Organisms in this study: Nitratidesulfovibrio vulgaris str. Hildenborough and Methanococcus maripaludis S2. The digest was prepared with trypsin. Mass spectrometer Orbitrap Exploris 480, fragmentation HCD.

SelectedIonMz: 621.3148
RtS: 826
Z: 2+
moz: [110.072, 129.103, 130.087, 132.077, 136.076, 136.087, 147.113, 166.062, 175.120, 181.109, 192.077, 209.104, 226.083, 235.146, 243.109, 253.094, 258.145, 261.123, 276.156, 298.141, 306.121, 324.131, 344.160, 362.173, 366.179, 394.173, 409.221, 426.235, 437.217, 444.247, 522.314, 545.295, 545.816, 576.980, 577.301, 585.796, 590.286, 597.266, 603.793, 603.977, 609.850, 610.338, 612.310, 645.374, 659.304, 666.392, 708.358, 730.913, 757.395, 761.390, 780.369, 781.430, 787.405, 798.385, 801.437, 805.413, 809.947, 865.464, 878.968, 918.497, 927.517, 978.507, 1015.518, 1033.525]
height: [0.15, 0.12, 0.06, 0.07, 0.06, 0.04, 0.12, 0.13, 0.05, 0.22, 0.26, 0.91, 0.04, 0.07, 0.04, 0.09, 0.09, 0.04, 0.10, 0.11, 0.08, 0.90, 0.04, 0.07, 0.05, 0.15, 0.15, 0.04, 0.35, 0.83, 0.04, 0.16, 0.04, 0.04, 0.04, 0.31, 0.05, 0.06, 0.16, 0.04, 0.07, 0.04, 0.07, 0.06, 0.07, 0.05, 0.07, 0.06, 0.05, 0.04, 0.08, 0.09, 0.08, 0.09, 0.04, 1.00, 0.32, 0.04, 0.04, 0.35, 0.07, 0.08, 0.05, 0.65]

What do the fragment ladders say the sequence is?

Precursor m/z = 621.3148, charge = 2+, neutral mass = 1240.615 Da.

In the y series, reading runs from the C-terminus and begins at water plus a proton (19.018):
y1 147.113: +128.095 = K
y2 276.156: +129.043 = E
y4 444.247: +168.091 = perhaps A + P (order unknown)
y5 545.295: +101.048 = T
y6 708.358: +163.063 = Y
y7 805.413: +97.055 = P
y8 918.497: +113.084 = L/I
y9 1033.525: +115.028 = D
Subtract the last y ion from the whole peptide (MH+): 208.10 = perhaps A + H (order unknown)

b series read N-terminus first; origin at a proton (1.007):
b2 209.104: +208.097 = perhaps A + H (order unknown)
b3 324.131: +115.027 = D
b4 437.217: +113.086 = L/I
b? 798.385: +361.168 = an unresolved gap

Partial sequence: [gap 208.097]DLPYT[gap 168.091]EK. L is written for L/I.

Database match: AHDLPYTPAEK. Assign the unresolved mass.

AH accounts for the 208.097 gap (calc. 208.096).
PA accounts for the 168.091 gap (calc. 168.090).
The peptide's calculated mass is 1240.609 Da.

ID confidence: 0.99
Assigned peaks: 805.413 y(7) | 209.104 b(2) | 324.131 b(3) | 444.247 y(4) | 1033.525 y(9) | 437.217 b(4) | 918.497 y(8) | 585.796 y(10)++ | 181.109 a(2) | 545.295 y(5) | 409.221 a(4) | 110.072 H immonium | 147.113 y(1) | 129.103 y(1)-H2O | 298.141 int. PAE | 276.156 y(2) | 253.094 int. HD | 258.145 y(2)-H2O | 798.385 b(7) | 780.369 b(7)-H2O | 787.405 y(7)-H2O | 306.121 b(3)-H2O | 659.304 int. PYTPAE | 612.310 p-H2O++ | 362.173 int. PYT | 708.358 y(6) | 130.087 y(1)-NH3 | 136.076 Y immonium | 366.179 int. HDL | 1015.518 y(9)-H2O | 426.235 y(4)-H2O | 344.160 int. PYT-H2O | 261.123 int. PY